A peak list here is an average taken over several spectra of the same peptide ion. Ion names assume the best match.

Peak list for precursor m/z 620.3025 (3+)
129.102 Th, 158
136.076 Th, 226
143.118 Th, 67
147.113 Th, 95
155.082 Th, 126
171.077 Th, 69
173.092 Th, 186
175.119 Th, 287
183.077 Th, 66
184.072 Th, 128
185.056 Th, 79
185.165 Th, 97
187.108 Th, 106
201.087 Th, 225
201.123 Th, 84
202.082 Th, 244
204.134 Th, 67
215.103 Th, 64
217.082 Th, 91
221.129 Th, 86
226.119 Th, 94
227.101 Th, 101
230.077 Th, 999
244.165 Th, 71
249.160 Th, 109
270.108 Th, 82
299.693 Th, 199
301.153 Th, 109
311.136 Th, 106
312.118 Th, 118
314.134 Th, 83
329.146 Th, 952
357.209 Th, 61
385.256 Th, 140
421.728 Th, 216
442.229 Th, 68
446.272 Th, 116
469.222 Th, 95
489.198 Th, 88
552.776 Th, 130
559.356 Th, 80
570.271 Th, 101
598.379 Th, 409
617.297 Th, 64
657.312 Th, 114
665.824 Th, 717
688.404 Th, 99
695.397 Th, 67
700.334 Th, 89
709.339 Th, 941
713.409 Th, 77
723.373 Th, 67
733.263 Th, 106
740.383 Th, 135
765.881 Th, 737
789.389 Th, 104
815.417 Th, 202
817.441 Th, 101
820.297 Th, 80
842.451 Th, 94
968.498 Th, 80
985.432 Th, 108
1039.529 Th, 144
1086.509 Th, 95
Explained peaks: y1 = 175.119 | y3 = 385.256 | y5 = 598.379 | y5++ = 299.693 | y6 = 713.409 | y6++ = 357.209 | y7 = 842.451 | y7++ = 421.728 | y9++ = 552.776 | y10++ = 617.297 | y11++ = 665.824 | y12++ = 709.339 | y13++ = 765.881 | y14++ = 815.417 | b2 = 230.077 | b3 = 329.146 | b4 = 442.229 | y11-NH3++ = 657.312 | y12-H2O++ = 700.334 | b3-H2O = 311.136 | b3-NH3 = 312.118 | a2 = 202.082 | a3 = 301.153 | DV-CO internal = 187.108 | IS internal = 201.123 | DV internal = 215.103 | PE internal = 227.101 | SPE internal = 314.134 | PEFD internal = 489.198 | PEFDEN(deam) internal = 733.263
Putative IDs:
1) NDVISPEFDEN(deam)GRPLR | very strong, 99%
Modified residues: deamidation on N11; Intensity explained: 68%; Backbone bonds with an ion: 11 of 15

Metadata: Material from Escherichia coli was analysed. These are HCD spectra.